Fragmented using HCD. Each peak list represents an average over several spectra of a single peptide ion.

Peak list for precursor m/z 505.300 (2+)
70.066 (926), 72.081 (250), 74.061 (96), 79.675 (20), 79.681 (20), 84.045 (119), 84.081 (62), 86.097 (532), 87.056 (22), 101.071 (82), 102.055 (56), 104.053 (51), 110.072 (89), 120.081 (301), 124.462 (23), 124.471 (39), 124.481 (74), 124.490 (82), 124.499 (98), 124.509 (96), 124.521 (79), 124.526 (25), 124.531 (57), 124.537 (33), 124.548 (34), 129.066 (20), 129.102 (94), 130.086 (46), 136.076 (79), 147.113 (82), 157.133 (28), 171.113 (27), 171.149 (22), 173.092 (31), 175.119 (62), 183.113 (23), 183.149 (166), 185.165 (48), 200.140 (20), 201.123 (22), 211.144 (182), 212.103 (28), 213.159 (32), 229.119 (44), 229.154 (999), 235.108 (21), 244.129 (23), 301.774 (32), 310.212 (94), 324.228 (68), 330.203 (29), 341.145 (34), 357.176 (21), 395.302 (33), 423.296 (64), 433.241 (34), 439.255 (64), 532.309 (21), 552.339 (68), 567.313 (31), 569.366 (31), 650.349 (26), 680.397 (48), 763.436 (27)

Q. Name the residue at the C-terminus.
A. It is leucine or isoleucine (L/I).

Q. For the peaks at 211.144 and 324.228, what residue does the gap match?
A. The interval measures 113.084 and matches leucine or isoleucine (L/I), residue mass 113.084.

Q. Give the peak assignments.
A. y_2+ (229.15), y_3+ (330.20), b_2+ (211.14), b_3+ (324.23), b_4+ (423.30), b_5+ (552.34), b_6+ (680.40), b_7-H2O+ (763.44), a_2+ (183.15), a_4+ (395.30), IV-CO internal (185.17), VE-CO internal (201.12), IV internal (213.16), VE internal (229.12), PIV internal (310.21), VEQ internal (357.18), PIVE internal (439.26), PIVEQ internal (567.31), immonium P (70.07), immonium V (72.08), immonium T (74.06), immonium E-H2O (84.05), immonium L/I (86.10), immonium Q (101.07), immonium E (102.06)

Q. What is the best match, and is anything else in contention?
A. LPIVEQTPL
Conf.: 99%
Not ruled out: none in contention

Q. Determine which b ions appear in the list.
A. b2, b3, b4, b5 and b6.

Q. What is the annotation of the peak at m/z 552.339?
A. The ion observed at m/z 552.339 is b_5+. It represents the first 5 residues (LPIVE), charge 1+.

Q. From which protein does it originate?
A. Histidine--tRNA ligase (hisS, P60906), residues 43 to 51.